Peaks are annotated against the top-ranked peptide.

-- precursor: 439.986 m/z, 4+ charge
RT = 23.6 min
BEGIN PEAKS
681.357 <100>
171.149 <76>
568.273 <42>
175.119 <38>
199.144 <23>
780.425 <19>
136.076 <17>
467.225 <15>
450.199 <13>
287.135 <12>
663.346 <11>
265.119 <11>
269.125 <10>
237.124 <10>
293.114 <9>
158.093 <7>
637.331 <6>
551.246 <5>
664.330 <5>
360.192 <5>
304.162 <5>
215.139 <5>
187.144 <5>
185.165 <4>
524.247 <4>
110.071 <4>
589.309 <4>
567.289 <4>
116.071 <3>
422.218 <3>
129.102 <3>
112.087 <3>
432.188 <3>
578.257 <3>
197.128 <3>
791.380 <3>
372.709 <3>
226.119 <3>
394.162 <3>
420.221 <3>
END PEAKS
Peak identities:
175.119,y1
372.709,y6++
158.093,y1-NH3
112.087,immonium R-NH3
Potential peptides: {"KLEEGIEVDVQREGR": "uncertain"}
Apparently also in the isolation window: VVLTYER (2+), giving b2 199.144, y2 304.162, y3 467.225, y4 568.273, y5 681.357, y6 780.425

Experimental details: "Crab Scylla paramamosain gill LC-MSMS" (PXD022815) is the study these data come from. Sample from Scylla paramamosain. Label-free proteomics of mud crab gills to study responses to low (5 ppt) and high (33 ppt) salinity compared with 25 ppt control, after 6 hours and 10 days of exposure. Three individuals per group were sampled. The protein sample was treated with trypsin for digestion. The mass spectrometer used was Orbitrap Fusion Lumos, with HCD as the fragmentation method.